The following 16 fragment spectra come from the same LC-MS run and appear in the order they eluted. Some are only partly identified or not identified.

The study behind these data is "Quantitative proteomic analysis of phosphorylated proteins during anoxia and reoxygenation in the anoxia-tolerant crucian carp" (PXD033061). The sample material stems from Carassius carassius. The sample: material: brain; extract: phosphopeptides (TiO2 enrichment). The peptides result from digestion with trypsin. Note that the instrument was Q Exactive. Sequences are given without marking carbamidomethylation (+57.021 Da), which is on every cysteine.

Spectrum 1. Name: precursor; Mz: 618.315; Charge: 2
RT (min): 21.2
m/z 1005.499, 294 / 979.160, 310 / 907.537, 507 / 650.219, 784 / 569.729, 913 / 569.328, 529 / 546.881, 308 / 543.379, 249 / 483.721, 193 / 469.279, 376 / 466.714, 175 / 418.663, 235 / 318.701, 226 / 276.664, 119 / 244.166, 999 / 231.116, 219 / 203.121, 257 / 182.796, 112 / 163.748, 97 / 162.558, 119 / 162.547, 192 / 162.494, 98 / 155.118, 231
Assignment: VMGAIKS(ph)PQPK
Confidence: 60%
Peak labels: a(2) = 203.121; b(2) = 231.116; y(2) = 244.166; y(4) = 469.279; precursor-H3PO4++ = 569.328; y(9)-H3PO4 = 907.537; y(9) = 1005.499

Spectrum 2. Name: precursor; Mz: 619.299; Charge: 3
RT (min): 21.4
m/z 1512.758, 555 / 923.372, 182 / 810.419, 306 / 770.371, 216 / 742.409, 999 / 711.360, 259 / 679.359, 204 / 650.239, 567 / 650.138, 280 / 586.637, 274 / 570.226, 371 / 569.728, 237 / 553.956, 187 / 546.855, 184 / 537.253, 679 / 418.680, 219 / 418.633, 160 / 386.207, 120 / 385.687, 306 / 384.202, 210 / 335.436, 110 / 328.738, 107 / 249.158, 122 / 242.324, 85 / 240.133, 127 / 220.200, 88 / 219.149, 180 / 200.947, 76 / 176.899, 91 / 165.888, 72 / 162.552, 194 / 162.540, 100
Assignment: VFHQQAVHS(ph)PLEQQK
Confidence: 70%
Peak labels: a(2) = 219.149; b(3) = 384.202; y(3)-NH3 = 386.207; y(13)+++ = 537.253; precursor-H3PO4+++ = 586.637; b(6) = 711.360; y(6) = 742.409; b(7) = 810.419

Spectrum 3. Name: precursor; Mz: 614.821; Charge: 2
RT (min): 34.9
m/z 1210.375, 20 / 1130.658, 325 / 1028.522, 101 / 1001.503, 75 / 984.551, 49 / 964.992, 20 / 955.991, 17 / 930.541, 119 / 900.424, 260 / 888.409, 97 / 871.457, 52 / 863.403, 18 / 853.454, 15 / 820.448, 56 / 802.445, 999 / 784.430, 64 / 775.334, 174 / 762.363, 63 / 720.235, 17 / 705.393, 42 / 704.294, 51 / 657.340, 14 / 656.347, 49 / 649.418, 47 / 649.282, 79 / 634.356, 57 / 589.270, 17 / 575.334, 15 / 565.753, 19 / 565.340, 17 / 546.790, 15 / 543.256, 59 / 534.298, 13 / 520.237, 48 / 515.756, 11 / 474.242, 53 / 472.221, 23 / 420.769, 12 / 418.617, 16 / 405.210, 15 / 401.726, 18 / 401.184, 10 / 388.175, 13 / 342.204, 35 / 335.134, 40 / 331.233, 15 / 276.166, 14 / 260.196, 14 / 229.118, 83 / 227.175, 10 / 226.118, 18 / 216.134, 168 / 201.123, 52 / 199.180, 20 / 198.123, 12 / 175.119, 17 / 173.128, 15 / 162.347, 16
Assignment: LSKPAS(ph)YAAIK
Confidence: 99%
Mods: phosphorylation on S6; Share of listed intensity explained: 53%; Backbone bonds with an ion: 5 of 10
Peak labels: a(2) = 173.128; int(SK-H2O) = 198.123; b(2) = 201.123; int(SK) = 216.134; y(2) = 260.196; y(3) = 331.233; y(8)-H3PO4++ = 401.726; y(5) = 565.340; y(6)-H3PO4 = 634.356; y(7)-H3PO4 = 705.393; y(8)-H3PO4 = 802.445; b(9)-H3PO4 = 871.457; y(8) = 900.424; y(9)-H3PO4 = 930.541; b(10)-H3PO4 = 984.551; y(9) = 1028.522

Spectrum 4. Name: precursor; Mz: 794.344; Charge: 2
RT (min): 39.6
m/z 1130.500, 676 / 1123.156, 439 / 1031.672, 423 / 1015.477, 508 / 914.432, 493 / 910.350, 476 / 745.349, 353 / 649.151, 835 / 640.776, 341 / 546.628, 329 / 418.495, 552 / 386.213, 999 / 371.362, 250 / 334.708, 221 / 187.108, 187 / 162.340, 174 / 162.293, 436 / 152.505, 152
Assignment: DVDQDTGEDLNPNR
Confidence: 85%
Mods: none; Share of listed intensity explained: 36%; Backbone bonds with an ion: 4 of 13
Peak labels: a(2) = 187.108; y(3) = 386.213; y(8) = 914.432; y(9) = 1015.477; y(10) = 1130.500

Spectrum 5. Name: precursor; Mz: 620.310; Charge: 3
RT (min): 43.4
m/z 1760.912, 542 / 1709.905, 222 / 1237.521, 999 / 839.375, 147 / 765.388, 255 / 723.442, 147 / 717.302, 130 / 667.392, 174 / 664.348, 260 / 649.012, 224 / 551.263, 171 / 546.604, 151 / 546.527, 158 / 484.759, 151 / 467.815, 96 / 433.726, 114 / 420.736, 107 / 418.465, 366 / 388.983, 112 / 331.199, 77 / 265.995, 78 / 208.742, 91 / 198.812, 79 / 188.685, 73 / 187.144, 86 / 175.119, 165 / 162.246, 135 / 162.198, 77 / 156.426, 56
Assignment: unknown

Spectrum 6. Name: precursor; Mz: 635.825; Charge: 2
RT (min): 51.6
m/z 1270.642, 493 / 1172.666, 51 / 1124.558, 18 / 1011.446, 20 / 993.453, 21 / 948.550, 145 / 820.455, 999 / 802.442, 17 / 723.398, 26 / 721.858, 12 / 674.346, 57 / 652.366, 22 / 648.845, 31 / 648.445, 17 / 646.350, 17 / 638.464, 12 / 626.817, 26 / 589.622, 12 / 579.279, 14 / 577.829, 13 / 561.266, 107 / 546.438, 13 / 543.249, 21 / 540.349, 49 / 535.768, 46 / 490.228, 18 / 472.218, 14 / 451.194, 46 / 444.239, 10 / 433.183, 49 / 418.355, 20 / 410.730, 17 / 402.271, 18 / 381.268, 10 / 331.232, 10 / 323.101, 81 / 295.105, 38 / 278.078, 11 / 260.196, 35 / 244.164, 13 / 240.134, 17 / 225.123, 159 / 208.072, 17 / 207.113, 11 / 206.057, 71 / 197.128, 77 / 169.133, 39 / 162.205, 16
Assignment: not identified

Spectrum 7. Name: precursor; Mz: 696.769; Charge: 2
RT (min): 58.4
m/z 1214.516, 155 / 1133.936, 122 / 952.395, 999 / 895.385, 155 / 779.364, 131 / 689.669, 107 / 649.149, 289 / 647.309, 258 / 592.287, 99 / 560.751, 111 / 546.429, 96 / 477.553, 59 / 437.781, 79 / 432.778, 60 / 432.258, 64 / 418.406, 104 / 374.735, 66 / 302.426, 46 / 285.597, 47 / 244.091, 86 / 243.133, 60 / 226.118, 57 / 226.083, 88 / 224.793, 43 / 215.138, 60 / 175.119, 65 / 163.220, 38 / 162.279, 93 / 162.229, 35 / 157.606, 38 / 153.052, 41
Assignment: SSS(ph)VGGDMCSLGR
Confidence: 35%
Runners-up: SS(ph)SVGGDMCSLGR - 35%; S(ph)SSVGGDMCSLGR - 25%
Peak labels for the first candidate: y(1) = 175.119; b(3)-H3PO4 = 244.091; y(4) = 432.258; y(11)-H3PO4++ = 560.751; y(5) = 592.287; y(9) = 952.395

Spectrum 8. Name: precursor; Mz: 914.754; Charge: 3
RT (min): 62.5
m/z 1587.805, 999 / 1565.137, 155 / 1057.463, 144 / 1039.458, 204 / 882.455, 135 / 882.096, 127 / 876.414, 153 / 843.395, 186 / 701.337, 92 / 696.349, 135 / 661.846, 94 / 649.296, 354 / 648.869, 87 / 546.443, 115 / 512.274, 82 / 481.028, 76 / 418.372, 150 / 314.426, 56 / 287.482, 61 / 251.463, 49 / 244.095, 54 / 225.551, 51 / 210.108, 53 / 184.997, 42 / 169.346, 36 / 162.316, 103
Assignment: EEKPEEESVPVS(ph)PSQQEQLIHDK
Confidence: 55%
Runners-up: EEKPEEESVPVSPS(ph)QQEQLIHDK - 5%
Peak labels for the first candidate: y(4) = 512.274; y(11)++ = 661.846; y(12)-H3PO4++ = 696.349; y(14)++ = 843.395; precursor-H3PO4+++ = 882.096; y(7) = 882.455; b(9)-H2O = 1039.458; b(9) = 1057.463; y(14)-H3PO4 = 1587.805

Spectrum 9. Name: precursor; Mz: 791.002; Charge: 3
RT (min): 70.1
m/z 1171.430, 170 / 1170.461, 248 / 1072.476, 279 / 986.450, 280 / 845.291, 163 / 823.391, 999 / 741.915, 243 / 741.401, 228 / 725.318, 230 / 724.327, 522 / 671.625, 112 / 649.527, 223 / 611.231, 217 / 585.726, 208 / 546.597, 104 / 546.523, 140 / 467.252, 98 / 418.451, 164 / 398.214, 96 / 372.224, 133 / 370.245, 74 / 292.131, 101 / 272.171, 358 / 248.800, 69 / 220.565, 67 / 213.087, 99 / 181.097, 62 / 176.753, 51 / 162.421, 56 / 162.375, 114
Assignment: TDHGAEIVYQSPDISM(ox)DGS(ph)PR
Confidence: 90%
Mods: oxidation on M16 and phosphorylation on S19; Share of listed intensity explained: 59%; Backbone bonds with an ion: 7 of 20
Peak labels: int(PD) = 213.087; y(2) = 272.171; y(4)-H3PO4 = 398.214; y(10)++ = 585.726; b(6) = 611.231; b(7) = 724.327; b(8) = 823.391; y(7) = 845.291; b(9) = 986.450; y(10)-H3PO4 = 1072.476; y(10) = 1170.461

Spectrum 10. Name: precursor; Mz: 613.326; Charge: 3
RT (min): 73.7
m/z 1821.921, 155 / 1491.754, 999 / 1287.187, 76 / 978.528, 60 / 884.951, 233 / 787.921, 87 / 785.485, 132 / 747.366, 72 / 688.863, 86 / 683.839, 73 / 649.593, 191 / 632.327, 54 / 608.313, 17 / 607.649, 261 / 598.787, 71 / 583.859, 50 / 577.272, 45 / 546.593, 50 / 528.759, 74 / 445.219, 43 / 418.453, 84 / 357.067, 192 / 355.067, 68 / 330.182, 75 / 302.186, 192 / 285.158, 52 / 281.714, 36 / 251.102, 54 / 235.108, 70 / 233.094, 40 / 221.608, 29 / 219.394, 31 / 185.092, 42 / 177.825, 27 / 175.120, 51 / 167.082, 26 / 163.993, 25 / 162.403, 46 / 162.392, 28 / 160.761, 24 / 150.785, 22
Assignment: unassigned

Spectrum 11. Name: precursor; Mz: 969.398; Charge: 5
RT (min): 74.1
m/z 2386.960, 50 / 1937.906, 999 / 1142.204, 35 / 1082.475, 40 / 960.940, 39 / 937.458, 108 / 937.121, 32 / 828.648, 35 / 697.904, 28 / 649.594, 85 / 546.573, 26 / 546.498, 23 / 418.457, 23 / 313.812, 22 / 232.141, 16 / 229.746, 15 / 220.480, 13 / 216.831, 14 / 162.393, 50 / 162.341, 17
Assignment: unknown

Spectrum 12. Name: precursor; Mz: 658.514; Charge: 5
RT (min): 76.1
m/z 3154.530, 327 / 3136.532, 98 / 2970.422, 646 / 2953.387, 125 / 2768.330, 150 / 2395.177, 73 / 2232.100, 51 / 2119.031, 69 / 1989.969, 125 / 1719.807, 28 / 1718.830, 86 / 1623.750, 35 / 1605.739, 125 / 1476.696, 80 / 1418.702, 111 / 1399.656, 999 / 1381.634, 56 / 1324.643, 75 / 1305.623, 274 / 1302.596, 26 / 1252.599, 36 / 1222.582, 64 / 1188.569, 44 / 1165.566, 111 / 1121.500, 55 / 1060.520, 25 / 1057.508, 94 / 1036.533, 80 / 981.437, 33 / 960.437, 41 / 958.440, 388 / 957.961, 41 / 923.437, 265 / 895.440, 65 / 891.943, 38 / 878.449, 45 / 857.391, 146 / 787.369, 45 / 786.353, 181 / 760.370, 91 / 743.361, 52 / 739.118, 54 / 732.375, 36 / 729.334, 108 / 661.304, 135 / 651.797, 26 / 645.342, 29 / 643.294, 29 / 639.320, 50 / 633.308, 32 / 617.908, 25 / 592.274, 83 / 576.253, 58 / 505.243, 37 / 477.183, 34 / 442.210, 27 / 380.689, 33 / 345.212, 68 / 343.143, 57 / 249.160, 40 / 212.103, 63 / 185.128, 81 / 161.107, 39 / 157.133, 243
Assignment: no peptide assigned

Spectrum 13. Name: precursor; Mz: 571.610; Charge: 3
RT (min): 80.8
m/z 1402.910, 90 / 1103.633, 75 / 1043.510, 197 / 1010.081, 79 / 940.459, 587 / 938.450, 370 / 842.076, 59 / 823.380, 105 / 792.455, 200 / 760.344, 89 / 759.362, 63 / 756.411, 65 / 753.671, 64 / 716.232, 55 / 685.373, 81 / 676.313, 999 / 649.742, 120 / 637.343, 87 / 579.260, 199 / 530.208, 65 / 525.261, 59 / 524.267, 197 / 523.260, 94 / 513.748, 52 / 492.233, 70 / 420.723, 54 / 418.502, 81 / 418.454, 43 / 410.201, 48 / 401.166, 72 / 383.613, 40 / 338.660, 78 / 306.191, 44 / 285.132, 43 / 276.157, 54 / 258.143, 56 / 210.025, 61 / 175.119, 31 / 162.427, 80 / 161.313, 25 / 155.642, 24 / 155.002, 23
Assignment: unassigned

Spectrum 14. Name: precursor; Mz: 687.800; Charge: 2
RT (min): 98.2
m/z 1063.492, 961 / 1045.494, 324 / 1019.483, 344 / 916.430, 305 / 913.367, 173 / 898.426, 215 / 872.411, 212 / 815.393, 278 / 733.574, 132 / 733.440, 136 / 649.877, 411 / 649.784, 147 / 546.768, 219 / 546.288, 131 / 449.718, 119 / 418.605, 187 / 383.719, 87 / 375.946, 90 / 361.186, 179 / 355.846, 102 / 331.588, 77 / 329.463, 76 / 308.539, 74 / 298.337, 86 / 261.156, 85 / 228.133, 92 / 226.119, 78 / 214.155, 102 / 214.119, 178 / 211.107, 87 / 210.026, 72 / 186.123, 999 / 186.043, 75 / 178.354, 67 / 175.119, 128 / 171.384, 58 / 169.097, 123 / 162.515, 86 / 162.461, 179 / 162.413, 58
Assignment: NVFTS(ph)AEELER
Confidence: 80%
Peak labels: y(1) = 175.119; a(2) = 186.123; b(2) = 214.119; b(3) = 361.186; y(4) = 546.288; y(7)-H3PO4 = 815.393; y(7) = 913.367; y(8)-H3PO4 = 916.430

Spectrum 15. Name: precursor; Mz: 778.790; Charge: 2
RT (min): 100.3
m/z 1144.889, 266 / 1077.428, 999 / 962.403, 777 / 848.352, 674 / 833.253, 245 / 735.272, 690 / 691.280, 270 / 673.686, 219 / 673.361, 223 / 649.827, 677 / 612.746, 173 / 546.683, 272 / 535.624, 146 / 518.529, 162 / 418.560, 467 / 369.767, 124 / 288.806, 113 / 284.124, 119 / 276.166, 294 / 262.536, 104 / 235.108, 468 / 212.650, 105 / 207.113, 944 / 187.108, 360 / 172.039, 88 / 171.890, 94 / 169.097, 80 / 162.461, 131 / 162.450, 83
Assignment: SFFDNIS(ph)CDDTR
Confidence: 95%
Mods: phosphorylation on S7; Share of listed intensity explained: 56%; Backbone bonds with an ion: 4 of 11
Peak labels: a(2) = 207.113; b(2) = 235.108; y(2) = 276.166; y(10)-H3PO4++ = 612.746; y(11)++ = 735.272; y(6) = 833.253; y(7)-H3PO4 = 848.352; y(8)-H3PO4 = 962.403; y(9)-H3PO4 = 1077.428

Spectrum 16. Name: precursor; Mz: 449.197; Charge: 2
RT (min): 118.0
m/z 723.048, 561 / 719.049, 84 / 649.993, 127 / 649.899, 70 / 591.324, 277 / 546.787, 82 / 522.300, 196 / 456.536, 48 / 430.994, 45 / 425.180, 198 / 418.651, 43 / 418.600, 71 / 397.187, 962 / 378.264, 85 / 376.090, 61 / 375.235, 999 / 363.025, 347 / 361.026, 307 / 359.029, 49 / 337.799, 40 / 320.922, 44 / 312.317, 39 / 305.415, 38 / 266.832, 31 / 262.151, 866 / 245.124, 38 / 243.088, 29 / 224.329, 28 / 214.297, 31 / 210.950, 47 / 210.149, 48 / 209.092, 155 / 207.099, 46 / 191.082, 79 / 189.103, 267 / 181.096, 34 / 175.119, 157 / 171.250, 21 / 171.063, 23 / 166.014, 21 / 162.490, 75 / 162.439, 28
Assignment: (pyro)-QPS(ph)FLSR
Confidence: 85%
Mods: cyclisation to pyroglutamate on the N-terminus and phosphorylation on S3; Share of listed intensity explained: 45%; Backbone bonds with an ion: 5 of 6
Peak labels: y(1) = 175.119; a(2) = 181.096; b(2)-H2O = 191.082; b(2) = 209.092; y(2)-NH3 = 245.124; y(2) = 262.151; y(3) = 375.235; b(3) = 376.090; b(4)-H3PO4 = 425.180; y(4) = 522.300; y(5)-H3PO4 = 591.324